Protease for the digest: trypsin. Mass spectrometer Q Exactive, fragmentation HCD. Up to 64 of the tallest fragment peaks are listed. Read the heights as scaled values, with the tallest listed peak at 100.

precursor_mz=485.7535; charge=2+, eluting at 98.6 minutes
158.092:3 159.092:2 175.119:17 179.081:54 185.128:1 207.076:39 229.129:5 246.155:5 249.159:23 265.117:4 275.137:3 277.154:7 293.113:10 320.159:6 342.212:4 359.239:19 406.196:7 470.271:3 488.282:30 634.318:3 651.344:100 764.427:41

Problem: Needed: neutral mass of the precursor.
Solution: First m/z − 1.00728, then × 2: 969.492 Da.

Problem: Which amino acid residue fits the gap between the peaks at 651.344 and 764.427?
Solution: They sit 113.083 apart, and that matches leucine or isoleucine (L/I) (residue mass 113.084).

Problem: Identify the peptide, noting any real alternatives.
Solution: [Carbamyl]-YLYEIAR [90%]

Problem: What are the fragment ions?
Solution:
- y_1+, 175.119
- y_2+, 246.155
- y_3+, 359.239
- y_4+, 488.282
- y_5+, 651.344
- y_6+, 764.427
- b_1+, 207.076
- b_2+, 320.159
- y_1-NH3+, 158.092
- y_2-NH3+, 229.129
- y_3-NH3+, 342.212
- y_4-H2O+, 470.271
- y_5-NH3+, 634.318
- a_1+, 179.081
- internal-IA, 185.128
- internal-LY-CO, 249.159
- internal-YE-CO, 265.117
- internal-LY, 277.154
- internal-YE, 293.113
- internal-LYE, 406.196

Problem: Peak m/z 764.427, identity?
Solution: The signal at m/z 764.427 corresponds to y_6+, namely the last 6 residues (LYEIAR), charge 1+.

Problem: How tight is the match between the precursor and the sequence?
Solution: Since the calculated m/z is 485.7533, the error works out to +0.5 ppm.

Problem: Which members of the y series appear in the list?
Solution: y1, y2, y3, y4, y5 and y6.